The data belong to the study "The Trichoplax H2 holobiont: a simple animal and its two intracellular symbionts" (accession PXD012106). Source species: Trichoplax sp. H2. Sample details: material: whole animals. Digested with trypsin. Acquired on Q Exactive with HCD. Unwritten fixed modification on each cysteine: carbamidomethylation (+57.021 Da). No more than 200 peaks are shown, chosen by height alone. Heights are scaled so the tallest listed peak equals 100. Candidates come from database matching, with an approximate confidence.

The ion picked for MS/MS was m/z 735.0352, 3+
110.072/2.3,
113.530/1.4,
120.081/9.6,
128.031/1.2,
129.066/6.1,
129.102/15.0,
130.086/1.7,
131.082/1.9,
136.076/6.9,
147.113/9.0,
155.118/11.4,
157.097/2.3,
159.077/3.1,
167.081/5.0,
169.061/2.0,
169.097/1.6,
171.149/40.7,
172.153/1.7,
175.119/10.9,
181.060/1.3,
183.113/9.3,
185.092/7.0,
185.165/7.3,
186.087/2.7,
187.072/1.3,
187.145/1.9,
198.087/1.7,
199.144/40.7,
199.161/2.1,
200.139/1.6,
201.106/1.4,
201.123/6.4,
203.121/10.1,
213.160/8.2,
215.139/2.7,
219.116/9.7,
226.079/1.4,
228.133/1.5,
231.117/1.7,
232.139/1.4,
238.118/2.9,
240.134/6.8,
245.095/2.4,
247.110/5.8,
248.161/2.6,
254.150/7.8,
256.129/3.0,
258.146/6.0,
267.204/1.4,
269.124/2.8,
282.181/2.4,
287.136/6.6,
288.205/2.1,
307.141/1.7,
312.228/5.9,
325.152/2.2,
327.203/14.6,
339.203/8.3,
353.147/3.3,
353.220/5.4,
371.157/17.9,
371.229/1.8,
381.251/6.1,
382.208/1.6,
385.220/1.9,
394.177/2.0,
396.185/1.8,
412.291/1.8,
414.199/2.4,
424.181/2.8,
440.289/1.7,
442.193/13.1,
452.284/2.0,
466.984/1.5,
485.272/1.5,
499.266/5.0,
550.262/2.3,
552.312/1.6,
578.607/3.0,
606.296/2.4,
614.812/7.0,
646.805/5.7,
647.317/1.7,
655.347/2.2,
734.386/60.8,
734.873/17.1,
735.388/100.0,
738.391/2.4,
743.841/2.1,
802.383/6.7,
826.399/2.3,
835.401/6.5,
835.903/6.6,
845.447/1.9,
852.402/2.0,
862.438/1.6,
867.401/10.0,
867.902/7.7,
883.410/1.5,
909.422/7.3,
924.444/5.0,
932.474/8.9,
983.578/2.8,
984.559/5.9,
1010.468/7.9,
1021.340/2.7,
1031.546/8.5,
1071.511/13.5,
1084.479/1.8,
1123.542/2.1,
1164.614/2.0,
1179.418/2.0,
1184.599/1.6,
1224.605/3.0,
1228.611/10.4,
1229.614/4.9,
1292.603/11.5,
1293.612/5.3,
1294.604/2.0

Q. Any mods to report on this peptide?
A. Yes (oxidation on M12 and oxidation on M15).

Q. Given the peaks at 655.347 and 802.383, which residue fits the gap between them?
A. It works out to 147.036, which fits methionine (M) with oxidation (residue mass 147.035).

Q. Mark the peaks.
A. 147.113 y1, 248.161 y2, 385.220 y3, 499.266 y4, 655.347 y6, 802.383 y7, 1292.603 y11, 646.805 y11++, 867.401 y16++, 199.144 b2, 312.228 b3, 129.102 y1-H2O, 130.086 y1-NH3, 738.391 y7-CH4SO, 1228.611 y11-CH4SO, 614.812 y11-CH4SO++, 835.401 y16-CH4SO++, 381.251 b4-H2O, 452.284 b5-H2O, 171.149 a2, 238.118 int(SAP-H2O), 256.129 int(SAP), 371.157 int(PSAD), 371.229 int(VISA), 394.177 int(M(+15.99)FV), 442.193 int(PSADA), 110.072 immonium H, 120.081 immonium F, 172.153 a2 isotope, 835.903 y16-CH4SO++ isotope, 867.902 y16++ isotope, 1229.614 y11-CH4SO isotope, 1293.612 y11 isotope

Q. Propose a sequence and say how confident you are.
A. VVISAPSADAPM(+15.99)FVM(+15.99)GVNHTK - very strong
Apparently also in the isolation window: ANTIFQEDTIYR/2 at m/z 735.86, with 175.119 y1, 186.087 b2, 287.136 b3, 552.312 y4, 924.444 y7, 1071.511 y8, 1184.599 y9